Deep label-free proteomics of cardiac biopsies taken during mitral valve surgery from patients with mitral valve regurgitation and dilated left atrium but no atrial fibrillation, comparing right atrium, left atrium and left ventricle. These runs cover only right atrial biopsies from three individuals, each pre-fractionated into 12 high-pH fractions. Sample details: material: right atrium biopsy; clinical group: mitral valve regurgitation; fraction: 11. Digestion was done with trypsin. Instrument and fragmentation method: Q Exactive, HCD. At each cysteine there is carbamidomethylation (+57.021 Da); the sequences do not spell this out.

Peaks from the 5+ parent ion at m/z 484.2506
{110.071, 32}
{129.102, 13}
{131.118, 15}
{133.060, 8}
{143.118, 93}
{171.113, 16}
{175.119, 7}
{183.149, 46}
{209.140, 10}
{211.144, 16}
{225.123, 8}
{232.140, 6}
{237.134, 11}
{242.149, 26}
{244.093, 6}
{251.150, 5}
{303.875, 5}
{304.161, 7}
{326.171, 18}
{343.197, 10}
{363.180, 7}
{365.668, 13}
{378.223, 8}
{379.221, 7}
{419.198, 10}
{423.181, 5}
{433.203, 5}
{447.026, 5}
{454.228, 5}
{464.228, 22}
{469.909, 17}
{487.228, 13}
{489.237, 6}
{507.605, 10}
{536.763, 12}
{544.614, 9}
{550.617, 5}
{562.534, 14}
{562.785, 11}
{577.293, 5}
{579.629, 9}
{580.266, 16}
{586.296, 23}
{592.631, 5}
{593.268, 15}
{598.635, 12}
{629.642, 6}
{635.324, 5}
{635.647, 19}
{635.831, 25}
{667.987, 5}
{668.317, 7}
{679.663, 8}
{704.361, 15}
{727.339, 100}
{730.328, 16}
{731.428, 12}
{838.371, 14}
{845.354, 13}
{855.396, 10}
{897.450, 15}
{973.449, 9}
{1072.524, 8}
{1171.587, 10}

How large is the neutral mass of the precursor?
Using (m/z − 1.00728) × 5, the mass is 2416.217 Da.

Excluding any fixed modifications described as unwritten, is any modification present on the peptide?
No modifications to list.

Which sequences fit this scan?
GIPLDQGSELHVVVKDHETMGR
How sure: almost certain

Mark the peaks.
175.119 y1, 232.140 y2, 363.180 y3, 464.228 y4, 593.268 y5, 730.328 y6, 365.668 y6^2, 845.354 y7, 423.181 y7^2, 973.449 y8, 487.228 y8^2, 1072.524 y9, 536.763 y9^2, 1171.587 y10, 586.296 y10^2, 635.831 y11^2, 704.361 y12^2, 469.909 y12^3, 507.605 y13^3, 550.617 y14^3, 579.629 y15^3, 897.450 y16^2, 598.635 y16^3, 679.663 y18^3, 171.113 b2, 577.293 y10-H2O^2, 143.118 a2, 183.149 internal-IP-CO, 209.140 internal-HV-CO, 211.144 internal-IP, 237.134 internal-HV, 244.093 internal-DQ, 251.150 internal-LH, 326.171 internal-PLD, 343.197 internal-VKD, 454.228 internal-PLDQ, 110.071 H immonium